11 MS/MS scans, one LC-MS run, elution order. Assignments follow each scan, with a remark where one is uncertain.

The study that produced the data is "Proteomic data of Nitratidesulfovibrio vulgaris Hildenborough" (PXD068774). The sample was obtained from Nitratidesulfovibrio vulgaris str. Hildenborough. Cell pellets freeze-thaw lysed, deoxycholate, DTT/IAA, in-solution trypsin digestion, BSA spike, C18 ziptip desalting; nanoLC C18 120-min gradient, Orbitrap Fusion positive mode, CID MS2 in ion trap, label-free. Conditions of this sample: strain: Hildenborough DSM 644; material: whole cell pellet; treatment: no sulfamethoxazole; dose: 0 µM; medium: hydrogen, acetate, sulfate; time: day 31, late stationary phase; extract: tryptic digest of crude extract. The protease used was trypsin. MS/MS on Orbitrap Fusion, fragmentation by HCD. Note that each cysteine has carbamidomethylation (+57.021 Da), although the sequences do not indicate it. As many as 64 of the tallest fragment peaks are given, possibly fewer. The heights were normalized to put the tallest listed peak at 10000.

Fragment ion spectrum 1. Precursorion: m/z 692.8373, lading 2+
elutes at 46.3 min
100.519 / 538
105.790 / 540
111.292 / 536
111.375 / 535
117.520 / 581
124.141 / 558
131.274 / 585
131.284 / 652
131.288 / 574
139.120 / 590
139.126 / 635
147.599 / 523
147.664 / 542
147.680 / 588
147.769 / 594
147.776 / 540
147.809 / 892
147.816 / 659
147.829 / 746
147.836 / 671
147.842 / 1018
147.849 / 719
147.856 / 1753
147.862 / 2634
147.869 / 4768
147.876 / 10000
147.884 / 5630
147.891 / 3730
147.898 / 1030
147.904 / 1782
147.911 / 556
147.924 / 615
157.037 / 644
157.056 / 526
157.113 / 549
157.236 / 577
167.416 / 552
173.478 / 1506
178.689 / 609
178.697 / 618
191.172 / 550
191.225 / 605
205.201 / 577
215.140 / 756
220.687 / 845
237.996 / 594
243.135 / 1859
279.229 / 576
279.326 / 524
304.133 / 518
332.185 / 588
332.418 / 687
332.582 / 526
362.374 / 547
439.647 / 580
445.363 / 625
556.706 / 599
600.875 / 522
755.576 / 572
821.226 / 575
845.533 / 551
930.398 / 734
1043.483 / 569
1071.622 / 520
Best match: IEVIDYDDM(+15.99)KK
Reliability: 0.90
Close rivals: none
PTMs: oxidation on M9
Molecular formula: C60H97N13O22S
Protein match: Pyruvate:ferredoxin oxidoreductase (poR, Q726T1)
Location: 183-193
Organism: Nitratidesulfovibrio vulgaris
Precursor neutral mass: 1383.660 Da
Fragment matches: {"a2": 215.140, "b2": 243.135, "y7": 930.398, "y8": 1043.483}

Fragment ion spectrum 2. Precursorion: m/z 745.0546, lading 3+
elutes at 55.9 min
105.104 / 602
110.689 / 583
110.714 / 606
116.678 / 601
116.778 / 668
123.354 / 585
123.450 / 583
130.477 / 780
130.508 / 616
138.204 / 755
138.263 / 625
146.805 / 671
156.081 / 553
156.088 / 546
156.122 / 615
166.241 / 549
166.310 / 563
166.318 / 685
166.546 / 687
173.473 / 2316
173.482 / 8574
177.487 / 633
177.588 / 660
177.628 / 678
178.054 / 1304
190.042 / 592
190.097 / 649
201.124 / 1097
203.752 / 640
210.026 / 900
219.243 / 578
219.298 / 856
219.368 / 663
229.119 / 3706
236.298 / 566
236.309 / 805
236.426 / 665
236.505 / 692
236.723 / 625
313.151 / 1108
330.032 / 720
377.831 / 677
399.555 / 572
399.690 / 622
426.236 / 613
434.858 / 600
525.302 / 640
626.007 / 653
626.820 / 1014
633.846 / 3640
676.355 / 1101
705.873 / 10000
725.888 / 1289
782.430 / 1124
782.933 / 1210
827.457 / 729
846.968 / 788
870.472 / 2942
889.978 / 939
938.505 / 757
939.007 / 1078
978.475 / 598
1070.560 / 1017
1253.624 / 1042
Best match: LDEPSQLVVASSHPQAEAVQK
Reliability: 0.90
Close rivals: none
PTMs: none
Molecular formula: C96H157N27O34
Protein match: Uncharacterized protein (DVU_1854, Q72AY6)
Location: 139-159
Organism: Nitratidesulfovibrio vulgaris
Precursor neutral mass: 2232.142 Da
Fragment matches: {"a2": 201.124, "b2": 229.119, "y18+++": 626.007, "y12++": 626.820, "y13++": 676.355, "y14++": 725.888, "y15++": 782.430, "y15++ iso1": 782.933, "y8": 870.472, "y17++": 889.978, "y18++": 938.505, "y18++ iso1": 939.007}

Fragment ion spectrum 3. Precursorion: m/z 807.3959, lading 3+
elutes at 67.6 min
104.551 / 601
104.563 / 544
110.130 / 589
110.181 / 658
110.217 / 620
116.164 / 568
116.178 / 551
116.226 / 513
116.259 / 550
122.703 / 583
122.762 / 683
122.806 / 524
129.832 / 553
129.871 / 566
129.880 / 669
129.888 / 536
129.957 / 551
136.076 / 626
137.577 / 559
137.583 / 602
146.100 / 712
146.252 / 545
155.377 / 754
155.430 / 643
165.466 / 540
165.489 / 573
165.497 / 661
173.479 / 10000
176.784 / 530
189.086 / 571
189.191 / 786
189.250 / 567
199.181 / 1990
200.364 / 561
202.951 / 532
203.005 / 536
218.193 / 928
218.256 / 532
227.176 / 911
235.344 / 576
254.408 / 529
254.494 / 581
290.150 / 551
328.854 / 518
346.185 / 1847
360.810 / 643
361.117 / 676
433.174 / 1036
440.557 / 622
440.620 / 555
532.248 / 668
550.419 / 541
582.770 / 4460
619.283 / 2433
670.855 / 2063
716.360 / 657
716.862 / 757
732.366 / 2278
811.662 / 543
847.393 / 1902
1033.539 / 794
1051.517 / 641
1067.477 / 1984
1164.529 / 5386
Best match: LIASGNVLSNDTAPGYDLSADGNR
Reliability: 0.90
Close rivals: none
PTMs: none
Molecular formula: C101H162N30O39
Protein match: Hemolysin-type calcium-binding repeat protein (DVU_1012, Q72DB7)
Location: 1275-1298
Organism: Nitratidesulfovibrio vulgaris
Precursor neutral mass: 2419.166 Da
Fragment matches: {"imm(Y)": 136.076, "a2": 199.181, "b2": 227.176, "y3": 346.185, "PGYD internal": 433.174, "y5": 532.248, "y11++": 582.770, "y6": 619.283, "y7": 732.366, "y8": 847.393, "y10": 1067.477, "y11": 1164.529}

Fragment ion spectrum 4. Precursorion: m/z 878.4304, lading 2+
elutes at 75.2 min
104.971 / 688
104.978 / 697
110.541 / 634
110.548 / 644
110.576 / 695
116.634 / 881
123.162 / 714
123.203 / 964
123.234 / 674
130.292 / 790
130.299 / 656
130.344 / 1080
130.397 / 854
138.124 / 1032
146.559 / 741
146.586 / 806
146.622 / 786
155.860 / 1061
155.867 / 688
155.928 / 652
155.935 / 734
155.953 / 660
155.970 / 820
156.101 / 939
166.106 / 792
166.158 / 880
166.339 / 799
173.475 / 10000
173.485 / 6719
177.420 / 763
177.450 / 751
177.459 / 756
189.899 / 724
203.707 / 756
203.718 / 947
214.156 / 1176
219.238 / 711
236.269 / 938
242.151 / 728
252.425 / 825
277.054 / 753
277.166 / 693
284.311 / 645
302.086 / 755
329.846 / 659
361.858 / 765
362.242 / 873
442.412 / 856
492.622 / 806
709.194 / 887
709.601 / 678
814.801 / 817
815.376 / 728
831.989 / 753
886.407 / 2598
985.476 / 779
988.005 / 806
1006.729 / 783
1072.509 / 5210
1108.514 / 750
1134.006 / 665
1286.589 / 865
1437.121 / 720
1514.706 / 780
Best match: QLVDDISVANYSFER
Reliability: 0.90
Close rivals: none
PTMs: none
Molecular formula: C77H118N20O27
Protein match: Peptidase, M16 family (DVU_1430, Q72C54)
Location: 308-322
Organism: Nitratidesulfovibrio vulgaris
Precursor neutral mass: 1754.846 Da
Fragment matches: {"a2": 214.156, "b2": 242.151, "y6": 815.376, "y7": 886.407, "y8": 985.476, "y9": 1072.509, "y13": 1514.706}

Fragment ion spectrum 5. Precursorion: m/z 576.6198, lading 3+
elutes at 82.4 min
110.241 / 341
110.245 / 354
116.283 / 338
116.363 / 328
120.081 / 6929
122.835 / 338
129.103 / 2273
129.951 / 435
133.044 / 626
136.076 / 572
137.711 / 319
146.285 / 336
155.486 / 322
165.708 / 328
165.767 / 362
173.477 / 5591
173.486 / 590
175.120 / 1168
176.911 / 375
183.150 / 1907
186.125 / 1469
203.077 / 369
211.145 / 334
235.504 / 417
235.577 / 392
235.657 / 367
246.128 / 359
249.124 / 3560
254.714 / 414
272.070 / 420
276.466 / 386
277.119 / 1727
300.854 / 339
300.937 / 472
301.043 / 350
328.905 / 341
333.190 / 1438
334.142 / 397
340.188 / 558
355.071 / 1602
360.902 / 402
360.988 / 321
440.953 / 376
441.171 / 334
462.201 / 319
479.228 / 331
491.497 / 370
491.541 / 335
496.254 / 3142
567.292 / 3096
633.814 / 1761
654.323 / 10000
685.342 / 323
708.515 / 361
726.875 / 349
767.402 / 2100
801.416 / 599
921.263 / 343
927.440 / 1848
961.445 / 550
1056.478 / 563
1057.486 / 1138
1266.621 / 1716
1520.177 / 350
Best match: FEGKPIECLSAYSAR
Reliability: 0.99
Close rivals: none
PTMs: only the fixed ones
Molecular formula: C76H118N20O24S
Protein match: Response regulator (DVU_0722, Q72E57)
Location: 50-64
Organism: Nitratidesulfovibrio vulgaris
Precursor neutral mass: 1726.838 Da
Fragment matches: {"imm(F)": 120.081, "imm(C(cam))": 133.044, "imm(Y)": 136.076, "y1": 175.120, "PI-CO internal": 183.150, "GK internal": 186.125, "PI internal": 211.145, "a2": 249.124, "b2": 277.119, "y3": 333.190, "b3": 334.142, "PIE internal": 340.188, "y4-NH3": 479.228, "y4": 496.254, "y5": 567.292, "y11++": 633.814, "y6": 654.323, "y7": 767.402, "b7": 801.416, "y8": 927.440, "b8": 961.445, "y9": 1056.478, "y11": 1266.621}

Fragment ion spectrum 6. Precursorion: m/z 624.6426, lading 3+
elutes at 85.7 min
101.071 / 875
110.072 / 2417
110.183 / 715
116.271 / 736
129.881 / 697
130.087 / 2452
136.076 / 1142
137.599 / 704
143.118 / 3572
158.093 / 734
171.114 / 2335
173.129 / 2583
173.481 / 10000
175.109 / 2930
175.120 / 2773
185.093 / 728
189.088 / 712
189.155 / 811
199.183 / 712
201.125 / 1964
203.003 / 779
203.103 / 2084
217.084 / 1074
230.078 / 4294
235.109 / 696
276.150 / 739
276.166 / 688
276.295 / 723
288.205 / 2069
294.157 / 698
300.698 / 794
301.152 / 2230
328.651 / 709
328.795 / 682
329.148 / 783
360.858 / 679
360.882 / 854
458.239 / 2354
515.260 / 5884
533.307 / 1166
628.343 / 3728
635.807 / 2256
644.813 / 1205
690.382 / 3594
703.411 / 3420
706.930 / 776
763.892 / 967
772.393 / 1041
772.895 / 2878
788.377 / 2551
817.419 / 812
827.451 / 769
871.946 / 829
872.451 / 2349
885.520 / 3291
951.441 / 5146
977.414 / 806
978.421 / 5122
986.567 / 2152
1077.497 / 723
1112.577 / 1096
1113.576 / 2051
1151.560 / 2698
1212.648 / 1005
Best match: GGDVVGVHTVYCLGPGER
Reliability: 0.99
Close rivals: none
PTMs: only the fixed ones
Molecular formula: C80H126N24O26S
Protein match: 4-hydroxy-tetrahydrodipicolinate reductase (dapB, Q72BM6)
Location: 203-220
Organism: Nitratidesulfovibrio vulgaris
Precursor neutral mass: 1870.906 Da
Fragment matches: {"imm(H)": 110.072, "imm(Y)": 136.076, "y1-NH3": 158.093, "y1": 175.120, "b3": 230.078, "GVH internal": 294.157, "a4": 301.152, "b4": 329.148, "y4": 458.239, "y5": 515.260, "y6": 628.343, "y11-H2O++": 635.807, "y11++": 644.813, "y14++": 772.393, "y7": 788.377, "y8": 951.441, "y10": 1151.560}

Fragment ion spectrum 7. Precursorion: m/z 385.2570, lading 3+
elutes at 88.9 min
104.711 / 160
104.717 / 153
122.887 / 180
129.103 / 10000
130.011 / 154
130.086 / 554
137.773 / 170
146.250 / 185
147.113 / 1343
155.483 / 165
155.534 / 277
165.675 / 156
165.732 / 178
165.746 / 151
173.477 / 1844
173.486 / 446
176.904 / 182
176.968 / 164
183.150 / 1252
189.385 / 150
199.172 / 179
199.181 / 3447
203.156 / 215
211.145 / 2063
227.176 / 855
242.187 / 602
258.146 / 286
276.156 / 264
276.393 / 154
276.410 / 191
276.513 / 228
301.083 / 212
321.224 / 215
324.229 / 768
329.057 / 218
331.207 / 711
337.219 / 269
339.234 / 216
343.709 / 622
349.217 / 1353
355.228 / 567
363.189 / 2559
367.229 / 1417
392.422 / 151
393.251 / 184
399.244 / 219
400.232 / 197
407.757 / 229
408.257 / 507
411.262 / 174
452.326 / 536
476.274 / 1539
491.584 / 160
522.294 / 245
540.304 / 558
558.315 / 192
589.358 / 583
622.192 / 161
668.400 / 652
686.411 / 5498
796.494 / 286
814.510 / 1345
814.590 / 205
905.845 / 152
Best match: ILIKPLISEK
Reliability: 0.99
Close rivals: none
PTMs: none
Molecular formula: C55H100N12O14
Protein match: Large ribosomal subunit protein uL23 (rplW, Q72CH8)
Location: 6-15
Organism: Nitratidesulfovibrio vulgaris
Precursor neutral mass: 1152.749 Da
Fragment matches: {"y1-H2O": 129.103, "y1-NH3": 130.086, "y1": 147.113, "PL-CO internal": 183.150, "a2": 199.181, "PL internal": 211.145, "b2": 227.176, "IK internal": 242.187, "y2-H2O": 258.146, "y2": 276.156, "PLI internal": 324.229, "y6++": 343.709, "y3": 363.189, "y7-NH3++": 399.244, "y7++": 407.757, "PLIS internal": 411.262, "LIKP internal": 452.326, "y4": 476.274, "PLISE internal": 540.304, "y5": 589.358, "y6-H2O": 668.400, "y6": 686.411, "y7-H2O": 796.494, "y7": 814.510}

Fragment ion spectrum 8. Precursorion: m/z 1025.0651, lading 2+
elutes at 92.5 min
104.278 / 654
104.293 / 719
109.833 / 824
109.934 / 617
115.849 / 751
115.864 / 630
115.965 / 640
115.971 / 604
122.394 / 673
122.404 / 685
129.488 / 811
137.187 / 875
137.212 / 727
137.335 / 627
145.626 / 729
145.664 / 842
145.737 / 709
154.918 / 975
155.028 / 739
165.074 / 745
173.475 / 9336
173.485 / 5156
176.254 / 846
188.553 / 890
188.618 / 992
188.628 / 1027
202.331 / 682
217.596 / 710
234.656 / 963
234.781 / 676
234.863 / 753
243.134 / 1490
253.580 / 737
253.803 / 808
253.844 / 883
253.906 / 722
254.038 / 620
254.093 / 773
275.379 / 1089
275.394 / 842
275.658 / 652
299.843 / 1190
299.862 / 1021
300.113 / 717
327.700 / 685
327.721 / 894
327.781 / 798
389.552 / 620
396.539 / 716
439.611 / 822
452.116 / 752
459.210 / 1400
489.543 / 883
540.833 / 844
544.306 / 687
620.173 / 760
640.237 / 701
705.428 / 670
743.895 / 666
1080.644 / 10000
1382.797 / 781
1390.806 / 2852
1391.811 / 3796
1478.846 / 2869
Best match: IETDISPNVPPLLIGDVTR
Reliability: 0.60
Close rivals: none
Precursor neutral mass: 2048.116 Da
Fragment matches: {"b2": 243.134, "b4": 459.210, "y10": 1080.644, "y13": 1390.806, "y13 iso1": 1391.811}

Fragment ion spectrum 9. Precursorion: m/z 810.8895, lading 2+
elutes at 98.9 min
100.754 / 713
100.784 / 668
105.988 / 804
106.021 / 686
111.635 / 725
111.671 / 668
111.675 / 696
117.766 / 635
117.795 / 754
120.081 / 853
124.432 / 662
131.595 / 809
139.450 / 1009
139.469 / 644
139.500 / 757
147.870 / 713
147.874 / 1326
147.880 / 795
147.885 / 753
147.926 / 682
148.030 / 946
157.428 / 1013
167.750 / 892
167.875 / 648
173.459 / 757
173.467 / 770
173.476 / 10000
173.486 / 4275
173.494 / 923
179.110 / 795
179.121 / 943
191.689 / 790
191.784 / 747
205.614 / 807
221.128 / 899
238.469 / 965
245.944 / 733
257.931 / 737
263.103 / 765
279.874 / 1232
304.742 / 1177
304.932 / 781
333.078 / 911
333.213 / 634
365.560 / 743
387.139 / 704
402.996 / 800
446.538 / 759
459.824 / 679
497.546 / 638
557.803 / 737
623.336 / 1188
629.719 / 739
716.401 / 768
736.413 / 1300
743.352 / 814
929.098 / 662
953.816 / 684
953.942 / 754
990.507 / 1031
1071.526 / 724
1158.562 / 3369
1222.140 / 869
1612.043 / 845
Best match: FDTVSGYDLPFGFR
Reliability: 0.90
Close rivals: none
PTMs: none
Molecular formula: C77H105N17O22
Protein match: Uncharacterized protein (DVU_1604, Q72BN1)
Location: 163-176
Organism: Nitratidesulfovibrio vulgaris
Precursor neutral mass: 1619.764 Da
Fragment matches: {"imm(F)": 120.081, "b2": 263.103, "y5": 623.336, "y6": 736.413, "y9": 1071.526, "y10": 1158.562}

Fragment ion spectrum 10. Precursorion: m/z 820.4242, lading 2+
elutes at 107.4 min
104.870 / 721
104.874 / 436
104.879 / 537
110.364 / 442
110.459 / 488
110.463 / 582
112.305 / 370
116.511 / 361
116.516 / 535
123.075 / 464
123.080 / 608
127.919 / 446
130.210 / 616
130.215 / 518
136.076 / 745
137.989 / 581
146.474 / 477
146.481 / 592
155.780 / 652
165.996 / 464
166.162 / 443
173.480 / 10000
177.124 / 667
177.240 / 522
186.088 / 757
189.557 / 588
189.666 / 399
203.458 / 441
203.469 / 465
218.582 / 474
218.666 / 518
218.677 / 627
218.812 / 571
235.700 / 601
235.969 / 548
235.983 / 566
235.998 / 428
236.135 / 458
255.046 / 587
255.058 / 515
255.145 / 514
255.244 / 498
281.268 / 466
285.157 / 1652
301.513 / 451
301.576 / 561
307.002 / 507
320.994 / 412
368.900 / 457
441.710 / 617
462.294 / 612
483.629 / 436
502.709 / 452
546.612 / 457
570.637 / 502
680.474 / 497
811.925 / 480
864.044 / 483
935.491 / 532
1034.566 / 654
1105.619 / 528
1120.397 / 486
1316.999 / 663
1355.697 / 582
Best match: QGVYSAVQDMVTTLK
Reliability: 0.90
Close rivals: none
PTMs: none
Molecular formula: C71H118N18O24S
Protein match: Methyl-accepting chemotaxis protein (DVU_1975, Q72AL7)
Location: 265-279
Organism: Nitratidesulfovibrio vulgaris
Precursor neutral mass: 1638.834 Da
Fragment matches: {"imm(Y)": 136.076, "b2": 186.088, "b3": 285.157, "y4": 462.294, "y8": 935.491, "y9": 1034.566, "y12": 1355.697}

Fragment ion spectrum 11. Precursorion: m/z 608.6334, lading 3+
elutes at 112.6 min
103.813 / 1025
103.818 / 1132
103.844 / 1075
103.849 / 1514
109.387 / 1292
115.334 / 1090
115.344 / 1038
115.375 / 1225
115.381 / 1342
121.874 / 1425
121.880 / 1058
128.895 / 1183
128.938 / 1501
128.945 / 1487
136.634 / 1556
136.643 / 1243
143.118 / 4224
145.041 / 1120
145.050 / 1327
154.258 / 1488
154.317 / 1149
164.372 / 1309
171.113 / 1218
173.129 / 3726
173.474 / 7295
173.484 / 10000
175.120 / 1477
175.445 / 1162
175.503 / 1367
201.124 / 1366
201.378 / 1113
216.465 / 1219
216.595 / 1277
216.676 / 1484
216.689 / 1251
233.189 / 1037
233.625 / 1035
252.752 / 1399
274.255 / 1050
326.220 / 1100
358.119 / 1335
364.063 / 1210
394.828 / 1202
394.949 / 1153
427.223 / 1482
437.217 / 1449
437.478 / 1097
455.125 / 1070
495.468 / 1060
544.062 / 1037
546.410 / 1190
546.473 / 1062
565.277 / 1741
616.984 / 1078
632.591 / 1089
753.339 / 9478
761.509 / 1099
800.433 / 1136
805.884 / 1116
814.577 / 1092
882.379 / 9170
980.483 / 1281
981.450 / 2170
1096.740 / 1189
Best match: GLETTLEVVEGMQFDR
Reliability: 0.90
Close rivals: none
PTMs: none
Molecular formula: C78H126N20O28S
Protein match: Chaperonin GroEL (groEL, Q72AL6)
Location: 182-197
Organism: Nitratidesulfovibrio vulgaris
Precursor neutral mass: 1822.878 Da
Fragment matches: {"a2": 143.118, "b2": 171.113, "y1": 175.120, "y3": 437.217, "y4": 565.277, "y6": 753.339, "y7": 882.379, "y8": 981.450}